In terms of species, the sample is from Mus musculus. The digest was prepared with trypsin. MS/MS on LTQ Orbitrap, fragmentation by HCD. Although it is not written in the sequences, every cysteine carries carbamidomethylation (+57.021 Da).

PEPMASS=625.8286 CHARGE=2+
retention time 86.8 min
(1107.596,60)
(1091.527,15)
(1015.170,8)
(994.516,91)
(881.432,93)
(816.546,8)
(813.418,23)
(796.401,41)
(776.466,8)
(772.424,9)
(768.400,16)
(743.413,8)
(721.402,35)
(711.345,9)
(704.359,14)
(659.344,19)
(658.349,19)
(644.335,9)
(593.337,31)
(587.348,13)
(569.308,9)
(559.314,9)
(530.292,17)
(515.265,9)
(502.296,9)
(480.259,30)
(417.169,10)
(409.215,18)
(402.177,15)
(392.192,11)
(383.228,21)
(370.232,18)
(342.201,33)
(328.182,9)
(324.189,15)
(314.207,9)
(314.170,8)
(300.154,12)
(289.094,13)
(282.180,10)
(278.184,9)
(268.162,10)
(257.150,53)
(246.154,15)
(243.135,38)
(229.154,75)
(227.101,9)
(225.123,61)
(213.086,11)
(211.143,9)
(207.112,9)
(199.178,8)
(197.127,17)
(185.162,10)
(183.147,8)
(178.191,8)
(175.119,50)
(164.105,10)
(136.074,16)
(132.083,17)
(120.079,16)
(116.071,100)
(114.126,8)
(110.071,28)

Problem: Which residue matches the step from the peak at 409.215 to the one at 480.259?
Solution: The residue mass of alanine (A) is 71.037, which matches the gap of 71.044.

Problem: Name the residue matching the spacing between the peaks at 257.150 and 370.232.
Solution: It works out to 113.082, which fits leucine or isoleucine (L/I) (residue mass 113.084).

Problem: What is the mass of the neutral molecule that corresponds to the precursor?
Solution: M = (m/z − 1.00728) × 2 = 1249.643 Da.

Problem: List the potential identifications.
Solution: [+28.0313]-DIICQIAYAR (90%)

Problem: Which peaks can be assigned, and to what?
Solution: 175.119 is y1, 246.154 is y2, 409.215 is y3, 480.259 is y4, 593.337 is y5, 721.402 is y6, 881.432 is y7, 994.516 is y8, 1107.596 is y9, 257.150 is b2, 370.232 is b3, 392.192 is y3-NH3, 704.359 is y6-NH3, 116.071 is a1, 229.154 is a2, 289.094 is internal CQ, 515.265 is internal IICQ, 136.074 is immonium Y